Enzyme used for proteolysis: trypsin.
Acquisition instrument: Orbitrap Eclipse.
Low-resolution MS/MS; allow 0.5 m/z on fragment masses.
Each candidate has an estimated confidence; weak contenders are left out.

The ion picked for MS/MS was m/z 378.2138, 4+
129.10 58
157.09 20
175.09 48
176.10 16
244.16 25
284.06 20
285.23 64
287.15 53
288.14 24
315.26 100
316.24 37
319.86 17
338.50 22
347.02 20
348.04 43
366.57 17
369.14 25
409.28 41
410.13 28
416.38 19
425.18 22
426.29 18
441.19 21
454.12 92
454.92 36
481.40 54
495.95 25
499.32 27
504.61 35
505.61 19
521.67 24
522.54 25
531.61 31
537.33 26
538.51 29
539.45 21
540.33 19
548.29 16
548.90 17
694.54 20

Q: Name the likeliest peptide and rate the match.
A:
#1 KSAPM[+15.9949]SGGIKKPHR, confident

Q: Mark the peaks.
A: 175.09 is y1 | 409.28 is y3 | 537.33 is y4 | 287.15 is b3 | 338.50 is b7++ | 366.57 is b8++ | 157.09 is y1-H2O or y2++

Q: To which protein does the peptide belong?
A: Histone H3 (TGME49_218260, A0A125YLK8), residues 28 to 41; it is shared, with other genes numbering 1.

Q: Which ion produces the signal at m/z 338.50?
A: That's b7++ at m/z 338.50, in other words the first 7 residues (KSAPMSG), charge 2+.

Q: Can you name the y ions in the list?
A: y1, y3 and y4.